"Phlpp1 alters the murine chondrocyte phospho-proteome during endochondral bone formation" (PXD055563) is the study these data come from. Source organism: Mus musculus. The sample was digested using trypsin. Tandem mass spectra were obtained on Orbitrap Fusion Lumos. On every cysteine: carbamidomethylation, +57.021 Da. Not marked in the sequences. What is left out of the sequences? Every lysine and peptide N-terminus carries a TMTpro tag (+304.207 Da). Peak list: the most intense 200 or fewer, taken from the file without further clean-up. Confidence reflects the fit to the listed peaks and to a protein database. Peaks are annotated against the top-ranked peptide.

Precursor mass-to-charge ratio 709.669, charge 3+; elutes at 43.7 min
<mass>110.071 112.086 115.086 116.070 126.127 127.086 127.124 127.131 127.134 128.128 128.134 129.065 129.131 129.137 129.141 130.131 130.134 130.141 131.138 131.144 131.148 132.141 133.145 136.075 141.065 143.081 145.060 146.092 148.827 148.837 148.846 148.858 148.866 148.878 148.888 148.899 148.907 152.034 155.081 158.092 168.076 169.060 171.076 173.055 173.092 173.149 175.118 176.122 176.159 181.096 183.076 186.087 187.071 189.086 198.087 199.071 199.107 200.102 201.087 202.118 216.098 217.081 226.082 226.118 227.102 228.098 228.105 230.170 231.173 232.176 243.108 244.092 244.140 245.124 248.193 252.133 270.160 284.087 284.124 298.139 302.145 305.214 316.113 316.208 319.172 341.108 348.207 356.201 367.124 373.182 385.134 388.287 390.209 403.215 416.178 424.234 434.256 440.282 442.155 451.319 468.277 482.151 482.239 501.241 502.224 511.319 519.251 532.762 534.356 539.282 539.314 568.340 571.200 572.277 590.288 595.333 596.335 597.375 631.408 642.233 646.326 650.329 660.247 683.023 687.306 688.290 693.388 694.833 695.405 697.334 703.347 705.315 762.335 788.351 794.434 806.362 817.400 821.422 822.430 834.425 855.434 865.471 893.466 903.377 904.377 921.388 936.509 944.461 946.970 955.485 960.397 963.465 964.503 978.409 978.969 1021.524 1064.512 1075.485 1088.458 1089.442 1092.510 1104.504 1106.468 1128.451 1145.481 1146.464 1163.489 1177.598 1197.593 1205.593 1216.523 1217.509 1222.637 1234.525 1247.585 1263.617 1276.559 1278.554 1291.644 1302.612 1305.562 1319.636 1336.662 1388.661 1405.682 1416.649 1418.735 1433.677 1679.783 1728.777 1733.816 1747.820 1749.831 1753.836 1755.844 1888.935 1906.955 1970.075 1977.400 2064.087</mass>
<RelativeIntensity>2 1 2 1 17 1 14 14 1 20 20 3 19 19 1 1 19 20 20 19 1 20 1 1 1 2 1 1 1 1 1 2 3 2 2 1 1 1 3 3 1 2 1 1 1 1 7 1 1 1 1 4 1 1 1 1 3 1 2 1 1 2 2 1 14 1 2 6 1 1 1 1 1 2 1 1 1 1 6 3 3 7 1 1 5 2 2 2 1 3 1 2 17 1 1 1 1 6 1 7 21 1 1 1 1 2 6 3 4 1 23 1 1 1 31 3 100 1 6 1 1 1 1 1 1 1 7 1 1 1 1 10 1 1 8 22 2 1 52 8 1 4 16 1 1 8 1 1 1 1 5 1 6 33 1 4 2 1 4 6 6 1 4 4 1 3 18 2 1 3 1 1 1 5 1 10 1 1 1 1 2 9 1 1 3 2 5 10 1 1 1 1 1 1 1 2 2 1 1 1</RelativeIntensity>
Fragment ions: 112.086 [R-NH3 immonium], 115.086 [int AA-CO], 126.127 [tag reporter], 127.086 [int GP-CO], 127.124 [tag reporter], 127.131 [tag reporter], 127.134 [tag reporter], 128.128 [tag reporter], 128.134 [tag reporter], 129.065 [int AG], 129.131 [tag reporter], 129.137 [tag reporter], 129.141 [tag reporter], 130.131 [tag reporter], 130.134 [tag reporter], 130.141 [tag reporter], 131.138 [tag reporter], 131.144 [tag reporter], 131.148 [tag reporter], 132.141 [tag reporter], 133.145 [tag reporter], 136.075 [Y immonium], 143.081 [int AA], 145.060 [int GS], 155.081 [int GP], 158.092 [y1-NH3], 173.055 [int GD], 173.092 [int EA-CO], 175.118 [y1], 176.122 [y1 13C], 183.076 [int EA-H2O], 186.087 [int GQ], 187.071 [int DA], 189.086 [int DT-CO], 198.087 [int AGS-H2O], 199.071 [int DT-H2O], 199.107 [int PE-CO], 200.102 [int AAG], 201.087 [int EA], 216.098 [int AGS], 217.081 [int DT], 226.118 [int AGP], 227.102 [int PE], 228.105 [int PE 13C], 243.108 [int GQG], 244.140 [y2-H2O], 245.124 [y2-NH3], 284.124 [int GPE], 298.139 [int PEA], 302.145 [y3-NH3], 305.214 [whole tag], 316.113 [int DAE], 319.172 [y3], 373.182 [y4-NH3], 390.209 [y4], 440.282 [a1], 468.277 [b1], 501.241 [y5-H2O], 502.224 [y5-NH3], 511.319 [a2], 519.251 [y5], 539.314 [b2], 568.340 [a3], 572.277 [y6-H2O], 590.288 [y6], 596.335 [b3], 687.306 [y7-H2O], 688.290 [y7-NH3], 693.388 [b4], 705.315 [y7], 788.351 [y8-H2O], 794.434 [a5], 806.362 [y8], 822.430 [b5], 865.471 [a6], 893.466 [b6], 903.377 [y9-H2O], 904.377 [y9-H2O 13C], 921.388 [y9], 936.509 [a7], 960.397 [y10-H2O], 964.503 [b7], 978.409 [y10], 1021.524 [b8], 1088.458 [y11-H2O], 1089.442 [y11-NH3], 1106.468 [y11], 1145.481 [y12-H2O], 1146.464 [y12-NH3], 1163.489 [y12], 1216.523 [y13-H2O], 1217.509 [y13-NH3], 1234.525 [y13], 1305.562 [y14]
Best match: YAGPEAAGQGDTDAEAGSR
Chance of being right: 99%
PTMs: only the fixed ones | Formula: C81[13C]7H136N24[15N]2O35 | Calculated mass: 2125.9837 Da | Bond coverage: 17 of 18 | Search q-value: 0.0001 | Organism: Mus musculus | Precursor neutral mass: 2125.985 Da | Order taken from the database: G17-S18